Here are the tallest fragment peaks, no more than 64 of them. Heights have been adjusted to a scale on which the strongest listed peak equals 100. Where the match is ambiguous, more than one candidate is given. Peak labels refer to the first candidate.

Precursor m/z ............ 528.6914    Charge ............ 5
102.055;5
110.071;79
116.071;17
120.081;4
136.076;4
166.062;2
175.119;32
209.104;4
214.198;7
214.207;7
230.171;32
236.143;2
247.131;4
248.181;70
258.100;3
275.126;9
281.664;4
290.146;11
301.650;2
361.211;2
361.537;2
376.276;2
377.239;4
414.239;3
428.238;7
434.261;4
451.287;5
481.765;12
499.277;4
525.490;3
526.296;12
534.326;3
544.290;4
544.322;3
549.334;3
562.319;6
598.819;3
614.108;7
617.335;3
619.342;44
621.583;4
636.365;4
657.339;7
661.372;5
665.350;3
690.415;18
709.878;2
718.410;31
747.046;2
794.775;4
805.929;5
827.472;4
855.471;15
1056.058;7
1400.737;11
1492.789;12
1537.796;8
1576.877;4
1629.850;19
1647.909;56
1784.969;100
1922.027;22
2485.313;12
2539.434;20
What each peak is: y1 +K(tmt) at 376.28, b1 +(tmt)-F at 377.24, b2 +G at 434.26, b3 +Q at 562.32, b4 +G at 619.34, b5 +V at 718.41, b6 +H at 855.47, b6++ at 428.24, a3 at 534.33, a5 at 690.42, a6 at 827.47, int(HH-CO) at 247.13, int(HH) at 275.13, immonium E at 102.06, immonium H at 110.07, immonium F at 120.08, intact tag at 230.17
Ranking:
- (tmt)-FGQGVHHTLEQAGK(tmt)EADK(tmt): moderate, 70%

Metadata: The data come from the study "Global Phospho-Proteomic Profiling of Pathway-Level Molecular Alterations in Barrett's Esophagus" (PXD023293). Material from Homo sapiens was analysed. Experimental condition: material: esophageal biopsy; multiplexed: Barrett's esophagus, paired adjacent normal and non-Barrett's control biopsies. The proteins underwent trypsin digestion. Measurements were performed with Q Exactive HF-X as the instrument. Fragment peaks have been charge-reduced to 1+ wherever their charge could be determined.